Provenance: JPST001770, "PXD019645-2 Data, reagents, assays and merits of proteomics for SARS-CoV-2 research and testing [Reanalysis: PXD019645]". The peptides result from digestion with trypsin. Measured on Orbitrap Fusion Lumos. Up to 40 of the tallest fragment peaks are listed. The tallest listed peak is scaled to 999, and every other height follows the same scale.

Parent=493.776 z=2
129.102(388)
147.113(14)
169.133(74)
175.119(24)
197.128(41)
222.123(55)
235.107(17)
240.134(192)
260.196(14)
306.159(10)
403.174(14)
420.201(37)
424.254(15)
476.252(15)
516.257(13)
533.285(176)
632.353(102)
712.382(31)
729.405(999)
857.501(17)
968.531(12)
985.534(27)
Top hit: EKPVLNMR - 99%
Monoisotopic mass: 985.5379 Da | Neutral mass: 985.537 Da | Order taken from the database: none
Annotated peaks: y6 729.405 | b2-H2O 240.134 | y4 533.285 | y5 632.353 | PV-CO internal 169.133 | PV internal 197.128 | y3 420.201 | y6-NH3 712.382 | y1 175.119 | y7 857.501 | PVLN internal 424.254 | y3-NH3 403.174 | y4-NH3 516.257 | y2 306.159